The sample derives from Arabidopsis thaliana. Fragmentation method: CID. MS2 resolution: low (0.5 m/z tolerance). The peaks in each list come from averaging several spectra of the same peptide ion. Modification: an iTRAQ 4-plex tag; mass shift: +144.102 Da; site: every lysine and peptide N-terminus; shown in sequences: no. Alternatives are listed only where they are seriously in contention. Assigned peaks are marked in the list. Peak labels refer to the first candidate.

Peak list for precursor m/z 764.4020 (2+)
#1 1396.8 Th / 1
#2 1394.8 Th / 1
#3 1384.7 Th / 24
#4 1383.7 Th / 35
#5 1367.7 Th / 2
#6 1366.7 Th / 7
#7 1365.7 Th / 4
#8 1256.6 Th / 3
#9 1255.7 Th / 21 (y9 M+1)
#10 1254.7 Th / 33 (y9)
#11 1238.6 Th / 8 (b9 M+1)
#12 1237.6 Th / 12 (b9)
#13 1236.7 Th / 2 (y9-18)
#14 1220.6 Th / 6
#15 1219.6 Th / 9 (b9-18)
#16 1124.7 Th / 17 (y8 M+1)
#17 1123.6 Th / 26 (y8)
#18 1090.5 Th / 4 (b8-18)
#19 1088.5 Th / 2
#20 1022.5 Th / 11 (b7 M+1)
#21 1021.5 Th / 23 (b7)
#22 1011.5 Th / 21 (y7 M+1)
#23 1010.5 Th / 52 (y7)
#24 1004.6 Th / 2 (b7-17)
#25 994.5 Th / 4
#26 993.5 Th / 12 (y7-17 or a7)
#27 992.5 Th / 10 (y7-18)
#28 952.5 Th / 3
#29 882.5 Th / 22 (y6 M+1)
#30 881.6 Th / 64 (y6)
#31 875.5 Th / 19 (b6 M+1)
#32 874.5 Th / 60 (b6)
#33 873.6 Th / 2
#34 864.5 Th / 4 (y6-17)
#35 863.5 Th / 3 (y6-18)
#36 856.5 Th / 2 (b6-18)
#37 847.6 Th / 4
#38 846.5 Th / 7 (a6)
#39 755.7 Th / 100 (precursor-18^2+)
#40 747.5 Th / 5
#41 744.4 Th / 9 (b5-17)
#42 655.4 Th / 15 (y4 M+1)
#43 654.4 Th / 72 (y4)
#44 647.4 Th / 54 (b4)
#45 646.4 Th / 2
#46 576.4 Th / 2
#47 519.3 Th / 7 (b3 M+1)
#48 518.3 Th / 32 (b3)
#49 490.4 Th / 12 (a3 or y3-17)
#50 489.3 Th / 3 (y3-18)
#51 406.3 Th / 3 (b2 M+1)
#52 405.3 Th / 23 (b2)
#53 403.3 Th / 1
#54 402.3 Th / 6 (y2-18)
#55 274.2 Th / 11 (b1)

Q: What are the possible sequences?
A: EMLENLFSEK
Confidence: 99%

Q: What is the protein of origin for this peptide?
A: Small ribosomal subunit protein cS22 (PSRP2, Q8VYM4), residues 191 to 200.